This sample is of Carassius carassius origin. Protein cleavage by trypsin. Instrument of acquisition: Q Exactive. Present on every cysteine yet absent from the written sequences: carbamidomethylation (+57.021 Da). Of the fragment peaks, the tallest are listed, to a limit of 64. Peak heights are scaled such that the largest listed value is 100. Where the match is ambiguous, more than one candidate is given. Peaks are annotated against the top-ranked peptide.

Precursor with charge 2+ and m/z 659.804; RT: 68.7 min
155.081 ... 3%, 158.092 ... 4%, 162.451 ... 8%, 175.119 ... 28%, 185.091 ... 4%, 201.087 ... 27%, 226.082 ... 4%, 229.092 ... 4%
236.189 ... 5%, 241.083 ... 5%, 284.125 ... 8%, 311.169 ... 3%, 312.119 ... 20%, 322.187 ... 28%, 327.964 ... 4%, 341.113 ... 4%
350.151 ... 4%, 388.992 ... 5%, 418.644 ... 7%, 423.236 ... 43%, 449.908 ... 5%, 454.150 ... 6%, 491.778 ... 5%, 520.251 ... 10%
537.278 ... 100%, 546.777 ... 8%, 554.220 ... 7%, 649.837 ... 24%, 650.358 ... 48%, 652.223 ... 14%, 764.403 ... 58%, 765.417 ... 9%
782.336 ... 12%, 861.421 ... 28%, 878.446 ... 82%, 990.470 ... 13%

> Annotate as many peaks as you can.
537.278,y4
878.446,y7
764.403,y6
650.358,y5
423.236,y3
861.421,y7-NH3
175.119,y1
322.187,y2
201.087,internal-EA
312.119,b3
652.223,b6-NH3
990.470,y8-NH3
782.336,b7
520.251,y4-NH3
284.125,a3
241.083,b2
229.092,internal-NN
158.092,y1-NH3

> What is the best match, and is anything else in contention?
(-17.03)-QEAENNLNTFR 0.99

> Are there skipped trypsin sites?
No, none.

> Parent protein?
Glial fibrillary acidic protein (gfap, P48677, Carassius auratus), residues 96 to 106; it is shared, with other genes numbering 2.